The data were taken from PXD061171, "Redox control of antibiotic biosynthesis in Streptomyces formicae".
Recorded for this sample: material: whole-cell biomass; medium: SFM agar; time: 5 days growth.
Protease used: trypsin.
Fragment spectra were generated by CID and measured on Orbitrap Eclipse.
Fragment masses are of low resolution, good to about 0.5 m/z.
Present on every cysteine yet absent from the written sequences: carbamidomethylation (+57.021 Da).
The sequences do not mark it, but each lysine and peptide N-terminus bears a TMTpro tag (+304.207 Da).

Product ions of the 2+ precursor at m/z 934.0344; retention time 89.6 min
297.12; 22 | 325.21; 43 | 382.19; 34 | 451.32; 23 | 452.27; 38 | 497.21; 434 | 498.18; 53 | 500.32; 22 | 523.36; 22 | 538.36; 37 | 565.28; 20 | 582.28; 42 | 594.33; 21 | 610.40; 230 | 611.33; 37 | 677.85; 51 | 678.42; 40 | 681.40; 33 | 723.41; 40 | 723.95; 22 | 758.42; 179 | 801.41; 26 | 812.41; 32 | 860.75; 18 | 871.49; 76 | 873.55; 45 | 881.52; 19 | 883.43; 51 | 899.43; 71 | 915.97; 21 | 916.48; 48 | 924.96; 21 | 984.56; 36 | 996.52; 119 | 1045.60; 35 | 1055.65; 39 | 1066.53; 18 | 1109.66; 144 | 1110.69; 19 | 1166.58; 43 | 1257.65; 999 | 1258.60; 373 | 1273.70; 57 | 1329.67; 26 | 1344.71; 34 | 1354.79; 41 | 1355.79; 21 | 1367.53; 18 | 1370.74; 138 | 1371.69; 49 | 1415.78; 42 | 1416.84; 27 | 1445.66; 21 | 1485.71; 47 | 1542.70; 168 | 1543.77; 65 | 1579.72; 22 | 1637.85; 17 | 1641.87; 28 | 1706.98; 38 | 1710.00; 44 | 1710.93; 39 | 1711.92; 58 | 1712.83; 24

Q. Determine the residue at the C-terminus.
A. K, lysine.

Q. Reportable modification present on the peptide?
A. Nope.

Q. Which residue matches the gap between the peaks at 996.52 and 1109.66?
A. With a residue mass of 113.08, leucine or isoleucine (L/I) matches the gap of 113.14.

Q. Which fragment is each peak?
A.
  451.32 y1 +K
  538.36 y2 +S
  758.42 y4 +GY
  871.49 y5 +I
  984.56 y6 +L
  1055.65 y7 +A
  1273.70 y9 +SM
  1344.71 y10 +A
  1415.78 y11 +A
  452.27 b1 +F
  523.36 b2 +A
  594.33 b3 +A
  681.40 b4 +S
  812.41 b5 +M
  883.43 b6 +A
  996.52 b7 +L
  1109.66 b8 +I
  1166.58 b9 +G
  1329.67 b10 +Y
  1110.69 b8 13C

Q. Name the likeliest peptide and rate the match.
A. FAASMALIGYSK
Assignment confidence: very strong
Runners-up: n/a

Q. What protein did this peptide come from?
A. DUF2252 domain-containing protein (KY5_2043, A0A291Q5P5), residues 120 to 131.